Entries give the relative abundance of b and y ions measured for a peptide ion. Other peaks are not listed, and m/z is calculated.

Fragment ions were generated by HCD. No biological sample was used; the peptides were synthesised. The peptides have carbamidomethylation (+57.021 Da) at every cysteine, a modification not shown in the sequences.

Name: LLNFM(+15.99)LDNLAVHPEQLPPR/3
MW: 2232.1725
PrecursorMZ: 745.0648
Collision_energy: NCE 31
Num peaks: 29
175.119 30 y1
227.175 370 b2
272.172 30 y2
341.218 270 b3
369.224 350 y3
418.735 100 y7^2
482.309 40 y4
487.264 160 y8^2
488.287 60 b4
536.799 50 y9^2
572.317 120 y10^2
610.367 70 y5
628.859 60 y11^2
635.322 80 b5
685.881 190 y12^2
739.410 80 y6
743.394 380 y13^2
799.936 500 y14^2
836.462 999 y7
873.454 320 y15^2
946.988 150 y16^2
973.521 519 y8
977.476 30 b8
1004.009 170 y17^2
1072.590 170 y9
1143.627 160 y10
1256.711 20 y11
1370.754 30 y12
1485.781 10 y13

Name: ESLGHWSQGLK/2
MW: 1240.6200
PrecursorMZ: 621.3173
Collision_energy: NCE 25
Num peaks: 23
147.113 529 y1
217.082 190 b2
260.197 100 y2
317.218 260 y3
330.166 60 b3
387.187 60 b4
428.227 490 y7^2
445.277 140 y4
456.738 619 y8^2
491.723 50 b9^2
513.280 789 y9^2
524.246 420 b5
532.309 519 y5
556.796 689 y10^2
710.326 210 b6
718.388 999 y6
797.358 70 b7
855.447 509 y7
912.469 729 y8
925.416 90 b8
982.438 190 b9
1025.553 140 y9
1095.522 400 b10

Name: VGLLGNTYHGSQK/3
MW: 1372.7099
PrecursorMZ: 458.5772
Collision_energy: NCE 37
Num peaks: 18
147.113 340 y1
157.097 400 b2
270.181 230 b3
275.171 80 y2
278.646 100 y5^2
360.177 30 y6^2
362.203 170 y3
410.701 120 y7^2
419.225 769 y4
467.723 120 y8^2
496.233 390 y9^2
552.775 150 y10^2
556.284 999 y5
719.347 400 y6
820.395 300 y7
934.438 160 y8
991.459 649 y9
1104.543 130 y10

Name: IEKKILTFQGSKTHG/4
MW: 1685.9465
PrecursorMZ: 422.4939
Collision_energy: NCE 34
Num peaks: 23
213.098 649 y2
243.134 190 b2
265.140 60 y5^2
293.651 130 y6^2
306.708 60 b5^2
314.146 360 y3
357.680 100 y7^2
371.229 90 b3
431.214 300 y8^2
442.241 160 y4
481.738 280 y9^2
499.324 180 b4
525.295 60 y14^3
529.273 210 y5
538.280 140 y10^2
586.294 999 y6
594.822 80 y11^2
612.408 180 b5
658.870 160 y12^2
714.353 220 y7
861.421 170 y8
962.469 110 y9
1075.553 50 y10

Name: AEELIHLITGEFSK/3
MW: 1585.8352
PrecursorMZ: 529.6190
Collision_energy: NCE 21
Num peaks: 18
201.087 270 b2
330.130 50 b3
334.666 20 y6^2
403.724 20 b7^2
443.214 20 b4
460.266 30 b8^2
510.790 10 b9^2
516.280 60 y9^2
567.277 30 y5
572.822 90 y10^2
629.364 140 y11^2
668.325 130 y6
693.357 20 b6
693.885 999 y12^2
758.406 130 y13^2
781.409 30 y7
806.441 40 b7
894.493 20 y8

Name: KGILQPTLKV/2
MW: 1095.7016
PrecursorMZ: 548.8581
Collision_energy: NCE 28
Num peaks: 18
118.086 33 y1
186.124 33 b2
246.181 378 y2
299.208 78 b3
359.265 55 y3
369.729 44 b7^2
412.292 122 b4
460.313 11 y4
490.319 78 b9^2
540.350 777 b5
557.366 289 y5
685.424 44 y6
738.451 178 b7
798.508 100 y7
851.535 999 b8
911.592 44 y8
968.614 255 y9
979.630 33 b9

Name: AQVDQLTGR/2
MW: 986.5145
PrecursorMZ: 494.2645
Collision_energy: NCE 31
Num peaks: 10
175.119 30 y1
200.103 689 b2
232.140 70 y2
299.171 50 b3
333.188 140 y3
414.198 10 b4
446.272 140 y4
574.331 320 y5
689.358 619 y6
788.426 999 y7

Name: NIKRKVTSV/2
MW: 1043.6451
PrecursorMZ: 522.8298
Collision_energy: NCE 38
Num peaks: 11
118.086 350 y1
205.118 480 y2
228.134 130 b2
370.250 156 b6^2
420.774 182 b7^2
464.290 130 b8^2
465.808 117 y8^2
640.425 234 b5
689.430 234 y6
739.494 208 b6
817.525 999 y7

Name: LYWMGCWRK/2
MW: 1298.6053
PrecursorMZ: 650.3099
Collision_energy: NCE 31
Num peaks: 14
147.113 60 y1
277.155 270 b2
419.197 70 y6^2
463.234 170 b3
489.293 40 y3
512.236 649 y7^2
593.768 290 y8^2
594.274 190 b4
649.324 70 y4
651.296 20 b5
706.345 839 y5
837.386 789 y6
1023.465 999 y7
1186.528 130 y8

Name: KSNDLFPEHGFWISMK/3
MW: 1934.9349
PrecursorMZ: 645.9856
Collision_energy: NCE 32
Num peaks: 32
147.113 879 y1
216.134 120 b2
278.153 360 y2
330.177 60 b3
365.185 659 y3
445.204 300 b4
478.269 200 y4
503.252 759 y8^2
534.759 280 b9^2
558.288 280 b5
567.774 60 y9^2
616.300 779 y10^2
636.804 240 b11^2
664.349 480 y5
689.834 340 y11^2
705.357 679 b6
729.844 300 b12^2
746.376 120 y12^2
786.386 160 b13^2
803.890 60 y13^2
811.417 200 y6
829.902 100 b14^2
860.911 80 y14^2
868.439 999 y7
895.422 60 b15^2
904.427 280 y15^2
931.452 539 b8
1005.497 340 y8
1068.511 60 b9
1134.540 100 y9
1231.593 659 y10
1378.661 120 y11

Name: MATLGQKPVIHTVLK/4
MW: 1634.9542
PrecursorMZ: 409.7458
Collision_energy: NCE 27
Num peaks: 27
147.113 515 y1
203.085 219 b2
260.197 172 y2
299.190 219 y5^2
304.133 31 b3
355.732 78 y6^2
359.265 62 y3
388.248 31 y10^3
407.256 78 y11^3
444.950 437 y12^3
453.792 375 y8^2
460.313 234 y4
463.760 94 b9^2
474.238 31 b5
478.633 671 y13^3
502.312 937 y14^3
517.840 187 y9^2
581.869 31 y10^2
597.372 219 y5
610.380 999 y11^2
666.922 827 y12^2
710.456 156 y6
717.446 156 y13^2
809.524 62 y7
906.577 515 y8
926.513 78 b9
1034.672 62 y9

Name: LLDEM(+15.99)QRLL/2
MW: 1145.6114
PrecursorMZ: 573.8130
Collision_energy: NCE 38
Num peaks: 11
132.102 23 y1
227.175 256 b2
245.186 46 y2
342.202 116 b3
401.287 116 y3
529.346 279 y4
676.381 209 y5
805.424 302 y6
902.440 116 b7
920.451 999 y7
1033.535 232 y8

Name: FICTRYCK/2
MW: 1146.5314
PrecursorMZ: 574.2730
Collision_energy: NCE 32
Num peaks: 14
147.113 60 y1
261.160 110 b2
307.143 40 y2
421.190 30 b3
444.197 240 y6^2
470.207 20 y3
500.739 210 y7^2
626.308 30 y4
678.339 40 b5
727.356 160 y5
841.403 20 b6
887.386 999 y6
1000.470 90 y7
1001.433 60 b7

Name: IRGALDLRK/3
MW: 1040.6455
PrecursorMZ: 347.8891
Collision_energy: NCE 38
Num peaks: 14
135.600 20 b2^2
147.113 250 y1
164.111 30 b3^2
208.653 190 y3^2
266.166 30 y4^2
270.192 350 b2
303.214 340 y2
327.214 529 b3
398.251 999 b4
416.298 639 y3
511.335 70 b5
531.325 340 y4
626.362 160 b6
644.409 20 y5